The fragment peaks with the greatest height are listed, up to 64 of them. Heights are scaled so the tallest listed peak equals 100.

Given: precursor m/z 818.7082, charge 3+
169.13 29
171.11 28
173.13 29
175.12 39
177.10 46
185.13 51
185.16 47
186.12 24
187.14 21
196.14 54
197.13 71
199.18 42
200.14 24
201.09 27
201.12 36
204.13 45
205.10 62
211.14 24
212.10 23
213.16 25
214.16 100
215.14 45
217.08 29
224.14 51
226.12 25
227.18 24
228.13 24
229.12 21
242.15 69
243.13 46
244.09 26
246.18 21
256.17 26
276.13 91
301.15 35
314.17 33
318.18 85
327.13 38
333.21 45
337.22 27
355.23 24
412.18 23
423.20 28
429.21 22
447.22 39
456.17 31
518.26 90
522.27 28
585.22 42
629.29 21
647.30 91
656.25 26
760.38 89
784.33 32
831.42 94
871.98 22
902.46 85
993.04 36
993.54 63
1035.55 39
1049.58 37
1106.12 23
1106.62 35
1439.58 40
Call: GFAFVDM[+15.9949]PNDEEALAAIEAENGK
Estimated probability: 99%
Alternatives: -
Modified residues: oxidation on M7 | Molecular formula: C106H160N26O39S | Intensity explained: 47% | Cleavages seen: 14 of 22 | Species: Aliivibrio salmonicida | Neutral mass: 2453.103 Da | Residues the ladder does not order: G1-F2, D6-M7, P8-A13, G22-K23
What each peak is:
204.13  y2 +GK
318.18  y3 +N
447.22  y4 +E
518.26  y5 +A
647.30  y6 +E
760.38  y7 +I
831.42  y8 +A
902.46  y9 +A
205.10  b2 +GF
276.13  b3 +A
423.20  b4 +F
522.27  b5 +V
784.33  b7 +DM[+15.9949]
1439.58  b13
186.12  y2-H2O
301.15  y3-NH3
429.21  y4-H2O
629.29  y6-H2O
177.10  a2
256.17  internal ALA
314.17  internal EAL
327.13  internal PND
456.17  internal PNDE
585.22  internal PNDEE
656.25  internal PNDEEA

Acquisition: Sample species: Aliivibrio salmonicida LFI1238. Conditions of this sample: strain: LFI1238; medium: minimal medium with 1% beta-chitin as sole carbon source; time: mid-exponential phase. Digestion enzyme: trypsin. Fragment spectra were generated by HCD and measured on Q Exactive.